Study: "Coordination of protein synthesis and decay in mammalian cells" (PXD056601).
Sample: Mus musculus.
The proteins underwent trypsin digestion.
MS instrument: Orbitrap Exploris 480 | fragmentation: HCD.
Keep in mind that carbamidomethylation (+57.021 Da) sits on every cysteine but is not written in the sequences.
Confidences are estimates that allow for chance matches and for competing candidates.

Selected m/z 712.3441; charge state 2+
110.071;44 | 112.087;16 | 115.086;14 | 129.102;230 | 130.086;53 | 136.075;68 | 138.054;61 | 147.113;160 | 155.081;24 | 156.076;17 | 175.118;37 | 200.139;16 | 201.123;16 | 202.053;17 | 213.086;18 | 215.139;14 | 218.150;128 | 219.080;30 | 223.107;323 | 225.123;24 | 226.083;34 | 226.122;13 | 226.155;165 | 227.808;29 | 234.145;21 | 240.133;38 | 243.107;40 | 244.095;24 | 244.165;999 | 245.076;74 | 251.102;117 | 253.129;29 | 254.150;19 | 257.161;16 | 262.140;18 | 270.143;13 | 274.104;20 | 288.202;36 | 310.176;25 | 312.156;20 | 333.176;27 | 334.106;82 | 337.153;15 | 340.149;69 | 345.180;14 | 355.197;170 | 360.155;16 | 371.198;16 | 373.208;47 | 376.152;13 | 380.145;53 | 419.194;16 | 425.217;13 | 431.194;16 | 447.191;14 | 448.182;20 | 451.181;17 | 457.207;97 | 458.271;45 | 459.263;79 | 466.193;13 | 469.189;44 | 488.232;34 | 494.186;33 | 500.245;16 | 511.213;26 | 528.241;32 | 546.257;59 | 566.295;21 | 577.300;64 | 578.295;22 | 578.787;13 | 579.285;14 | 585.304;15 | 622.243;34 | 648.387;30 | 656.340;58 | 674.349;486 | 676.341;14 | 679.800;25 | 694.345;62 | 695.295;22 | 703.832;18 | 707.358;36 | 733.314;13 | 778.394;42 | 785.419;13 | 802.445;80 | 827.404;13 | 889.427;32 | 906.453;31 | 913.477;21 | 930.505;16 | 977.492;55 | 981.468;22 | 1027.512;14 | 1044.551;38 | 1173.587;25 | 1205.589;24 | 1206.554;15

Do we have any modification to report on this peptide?
Negative.

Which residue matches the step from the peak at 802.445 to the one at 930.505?
The separation is 128.060, consistent with glutamine (Q) at residue mass 128.059.

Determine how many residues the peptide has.
Its length is 12 residues.

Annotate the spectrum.
129.102 (y1-18), 130.086 (y1-17), 136.075 (imm Y), 147.113 (y1), 200.139 (y2-18), 201.123 (y2-17), 218.150 (y2), 223.107 (a2), 251.102 (b2), 333.176 (y3), 360.155 (internal-PFD), 380.145 (b3), 431.194 (internal-PFDA), 457.207 (internal-PPFD), 466.193 (a4), 494.186 (b4), 500.245 (internal-ENQK), 528.241 (internal-PPFDA), 546.257 (b9^2), 577.300 (y5), 578.295 (y10-18^2), 578.787 (y10-17^2), 579.285 (y10-17^2 M+1), 622.243 (b5), 656.340 (y6-18), 674.349 (y6), 703.832 (prec-17^2), 733.314 (b6-17), 785.419 (y7-17), 802.445 (y7), 913.477 (y8-17), 930.505 (y8), 1027.512 (y9-17), 1044.551 (y9), 1173.587 (y10)

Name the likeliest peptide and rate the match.
SYENQKPPFDAK
Probability: 99%
Close rivals: none found

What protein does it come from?
NADPH--cytochrome P450 reductase (Por, P37040), residues 268 to 279.

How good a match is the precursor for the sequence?
With a calculated m/z of 712.3462, the error comes to -3.0 ppm.

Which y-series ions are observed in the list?
y1, y2, y3, y5, y6, y7, y8, y9 and y10.

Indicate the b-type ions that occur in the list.
b2, b3, b4, b5 and b9.